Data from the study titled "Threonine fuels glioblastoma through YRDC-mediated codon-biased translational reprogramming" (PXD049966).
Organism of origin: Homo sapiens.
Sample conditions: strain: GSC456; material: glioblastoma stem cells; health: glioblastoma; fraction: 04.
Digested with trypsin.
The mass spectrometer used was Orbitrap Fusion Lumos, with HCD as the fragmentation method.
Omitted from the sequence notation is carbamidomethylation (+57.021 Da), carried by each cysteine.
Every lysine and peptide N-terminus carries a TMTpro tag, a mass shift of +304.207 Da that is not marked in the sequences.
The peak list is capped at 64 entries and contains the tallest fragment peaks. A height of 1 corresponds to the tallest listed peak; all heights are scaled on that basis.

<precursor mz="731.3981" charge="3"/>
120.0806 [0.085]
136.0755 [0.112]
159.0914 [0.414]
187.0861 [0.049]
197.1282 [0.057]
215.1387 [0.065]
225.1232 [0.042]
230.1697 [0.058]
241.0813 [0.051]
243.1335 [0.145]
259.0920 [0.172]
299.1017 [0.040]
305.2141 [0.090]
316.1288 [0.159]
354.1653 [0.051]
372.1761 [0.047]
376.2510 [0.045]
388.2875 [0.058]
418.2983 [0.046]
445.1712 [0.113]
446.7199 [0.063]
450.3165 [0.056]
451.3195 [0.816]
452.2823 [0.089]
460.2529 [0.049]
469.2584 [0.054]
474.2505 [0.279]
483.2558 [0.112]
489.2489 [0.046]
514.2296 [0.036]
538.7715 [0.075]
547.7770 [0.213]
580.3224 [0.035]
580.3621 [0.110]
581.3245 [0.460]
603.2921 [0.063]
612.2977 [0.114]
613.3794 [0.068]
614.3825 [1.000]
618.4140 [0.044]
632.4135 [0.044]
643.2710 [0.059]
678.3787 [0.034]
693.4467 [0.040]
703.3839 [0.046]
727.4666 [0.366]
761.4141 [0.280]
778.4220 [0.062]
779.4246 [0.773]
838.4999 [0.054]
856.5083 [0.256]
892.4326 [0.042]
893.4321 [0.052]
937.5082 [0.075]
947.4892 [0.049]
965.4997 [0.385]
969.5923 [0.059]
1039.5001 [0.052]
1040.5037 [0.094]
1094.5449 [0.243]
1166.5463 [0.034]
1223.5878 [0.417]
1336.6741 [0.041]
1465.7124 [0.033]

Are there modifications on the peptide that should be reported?
No, none.

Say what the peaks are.
y1 +K (451.3195), y2 +Y (614.3825), y3 +L (727.4666), y4 +E (856.5083), y5 +L (969.5923), b1 +F (452.2823), b2 +E (581.3245), b3 +P (678.3787), b4 +T (779.4246), b5 +W (965.4997), b6 +E (1094.5449), b7 +E (1223.5878), b8 +L (1336.6741), b9 +E (1465.7124), y4-H2O (838.4999), b4-H2O (761.4141), b5-H2O (947.4892), a5 (937.5082), int(EL-CO) (215.1387), int(EL-H2O) (225.1232), int(EE-H2O) (241.0813), int(EL) (243.1335), int(EE) (259.0920), int(WE) (316.1288), int(EEL-H2O) (354.1653), int(EEL) (372.1761), int(WEE) (445.1712), int(EPTW) (514.2296), int(PTWEE) (643.2710), immonium F (120.0806), immonium Y (136.0755), immonium W (159.0914), cleaved tag (305.2141)

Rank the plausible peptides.
FEPTWEELELYK [confident]

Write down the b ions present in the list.
b1, b2, b3, b4, b5, b6, b7, b8 and b9.

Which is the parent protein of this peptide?
GDP-fucose protein O-fucosyltransferase 2 (POFUT2, Q9Y2G5), residues 352 to 363.

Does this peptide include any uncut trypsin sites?
Zero missed sites.

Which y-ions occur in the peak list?
y1, y2, y3, y4 and y5.